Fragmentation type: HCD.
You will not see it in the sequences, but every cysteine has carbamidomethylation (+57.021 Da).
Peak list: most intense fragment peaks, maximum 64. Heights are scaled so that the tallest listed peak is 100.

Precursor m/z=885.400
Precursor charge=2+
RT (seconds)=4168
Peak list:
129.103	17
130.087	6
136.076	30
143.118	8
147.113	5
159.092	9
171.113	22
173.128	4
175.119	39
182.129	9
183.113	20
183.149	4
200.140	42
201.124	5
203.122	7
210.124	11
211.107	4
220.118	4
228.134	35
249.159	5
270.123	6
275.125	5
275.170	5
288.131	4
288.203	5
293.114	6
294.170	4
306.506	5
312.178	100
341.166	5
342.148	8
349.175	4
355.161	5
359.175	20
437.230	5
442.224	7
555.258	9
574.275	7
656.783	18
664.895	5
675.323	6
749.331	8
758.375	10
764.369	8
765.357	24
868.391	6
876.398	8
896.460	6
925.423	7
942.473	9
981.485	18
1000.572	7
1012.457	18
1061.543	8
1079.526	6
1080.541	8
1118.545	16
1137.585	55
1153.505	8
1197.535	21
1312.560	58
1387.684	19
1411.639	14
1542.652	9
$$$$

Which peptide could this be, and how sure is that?
QVMVN[Deamidated]GQSSYTFDHR
Estimated confidence: 0.99

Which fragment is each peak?
136.076 [imm. Y] | 175.119 [y1] | 200.140 [a2] | 210.124 [b2-H2O] | 211.107 [b2-NH3] | 228.134 [b2] | 294.170 [y2-H2O] | 312.178 [y2] | 341.166 [b3-H2O] | 342.148 [b3-NH3] | 359.175 [b3] | 555.258 [b5-H2O] | 574.275 [y4] | 656.783 [y11++] | 675.323 [y5] | 876.398 [p-H2O++] | 925.423 [y7] | 1012.457 [y8] | 1197.535 [y10] | 1312.560 [y11] | 1411.639 [y12] | 1542.652 [y13]

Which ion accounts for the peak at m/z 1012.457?
m/z: 1012.457 | Ion: y8 | Description: the last 8 residues (SSYTFDHR), charge 1+

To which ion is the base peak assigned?
The ion y2 accounts for m/z 312.178: the last 2 residues (HR), charge 1+.

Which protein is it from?
Galectin-10 (CLC, Q05315), residues 101 to 115.